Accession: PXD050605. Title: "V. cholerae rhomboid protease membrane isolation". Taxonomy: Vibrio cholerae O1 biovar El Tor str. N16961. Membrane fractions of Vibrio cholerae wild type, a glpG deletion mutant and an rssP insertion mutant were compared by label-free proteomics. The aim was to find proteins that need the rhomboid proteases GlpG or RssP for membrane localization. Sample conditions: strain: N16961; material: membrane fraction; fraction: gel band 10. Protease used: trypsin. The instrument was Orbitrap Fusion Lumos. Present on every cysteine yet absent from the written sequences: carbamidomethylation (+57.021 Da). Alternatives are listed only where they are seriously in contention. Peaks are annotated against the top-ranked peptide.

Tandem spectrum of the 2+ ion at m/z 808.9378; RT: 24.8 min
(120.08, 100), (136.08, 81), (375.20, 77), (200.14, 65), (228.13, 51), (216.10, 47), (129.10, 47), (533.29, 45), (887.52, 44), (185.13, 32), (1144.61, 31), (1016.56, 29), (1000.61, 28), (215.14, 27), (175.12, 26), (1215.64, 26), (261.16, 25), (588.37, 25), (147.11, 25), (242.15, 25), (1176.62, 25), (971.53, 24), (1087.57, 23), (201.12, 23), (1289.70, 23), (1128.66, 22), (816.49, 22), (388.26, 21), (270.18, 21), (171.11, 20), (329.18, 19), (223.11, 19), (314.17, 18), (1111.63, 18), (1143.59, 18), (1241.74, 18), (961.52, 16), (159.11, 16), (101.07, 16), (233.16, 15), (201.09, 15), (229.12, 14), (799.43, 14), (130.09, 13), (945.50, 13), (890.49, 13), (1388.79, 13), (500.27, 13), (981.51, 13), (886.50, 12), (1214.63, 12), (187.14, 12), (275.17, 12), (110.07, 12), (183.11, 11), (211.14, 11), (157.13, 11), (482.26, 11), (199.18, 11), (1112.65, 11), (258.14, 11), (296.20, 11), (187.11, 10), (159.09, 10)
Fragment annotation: 175.12 y1 +R, 945.50 y8, 1016.56 y9 +A, 1087.57 y10 +A, 215.14 b2 +TL, 1214.63 b12, 187.14 a2, 101.07 imm(Q)
Ranking:
1. TLLAMAAALEQTVER [likely]
2. LLSSAVNSDVQNLQK with an M+1 precursor [unlikely]
Precursor neutral mass: 1615.861 Da